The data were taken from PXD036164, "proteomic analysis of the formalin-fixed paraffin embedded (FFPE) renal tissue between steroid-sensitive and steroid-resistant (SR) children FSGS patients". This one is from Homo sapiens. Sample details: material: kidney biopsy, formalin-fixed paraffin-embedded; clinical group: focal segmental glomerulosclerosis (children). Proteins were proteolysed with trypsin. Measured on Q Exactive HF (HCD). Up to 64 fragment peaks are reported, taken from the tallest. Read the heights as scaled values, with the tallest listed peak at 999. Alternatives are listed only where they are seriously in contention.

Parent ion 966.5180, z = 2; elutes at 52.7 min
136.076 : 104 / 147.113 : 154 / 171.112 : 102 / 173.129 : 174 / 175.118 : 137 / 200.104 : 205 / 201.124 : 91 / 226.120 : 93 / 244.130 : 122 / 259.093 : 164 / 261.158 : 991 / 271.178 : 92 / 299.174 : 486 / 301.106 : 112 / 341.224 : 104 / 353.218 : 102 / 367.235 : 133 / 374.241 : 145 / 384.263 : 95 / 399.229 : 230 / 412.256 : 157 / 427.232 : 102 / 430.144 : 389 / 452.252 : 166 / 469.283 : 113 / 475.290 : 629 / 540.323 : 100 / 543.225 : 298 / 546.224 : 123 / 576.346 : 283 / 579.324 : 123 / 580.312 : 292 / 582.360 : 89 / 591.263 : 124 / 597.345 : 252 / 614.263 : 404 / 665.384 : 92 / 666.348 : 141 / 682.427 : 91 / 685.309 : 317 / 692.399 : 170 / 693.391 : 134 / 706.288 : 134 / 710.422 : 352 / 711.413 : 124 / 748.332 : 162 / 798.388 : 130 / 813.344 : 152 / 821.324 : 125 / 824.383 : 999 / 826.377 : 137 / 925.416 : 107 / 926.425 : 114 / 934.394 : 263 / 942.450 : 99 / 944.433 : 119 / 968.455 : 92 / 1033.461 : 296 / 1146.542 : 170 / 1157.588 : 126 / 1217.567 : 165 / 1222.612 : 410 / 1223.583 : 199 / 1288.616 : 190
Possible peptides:
  QAVLGAGLPISTPC[Trioxidation]TTINK (very likely, 85%)
Modified residues: trioxidation on C14 | Matched intensity: 56% | Cleavages seen: 14 of 18 | Precursor neutral mass: 1931.021 Da | Residues whose order the peaks leave open: Q1-A2, P9-S11, P13-C14
Assigned peaks: 147.11 y1, 171.11 int. AV, 173.13 int. IS-CO, 200.10 b2, 201.12 int. IS, 244.13 y2-NH3, 261.16 y2, 271.18 a3, 299.17 b3, 374.24 y3, 384.26 a4, 399.23 int. PIST, 412.26 b4, 452.25 b5-NH3, 469.28 b5, 475.29 y4, 540.32 b6, 576.35 y5, 579.32 b7-H2O, 580.31 b7-NH3, 597.35 b7, 682.43 a8, 692.40 b8-H2O, 693.39 b8-NH3, 710.42 b8, 824.38 y7, 925.42 y8, 926.43 y8 isotope, 1222.61 y11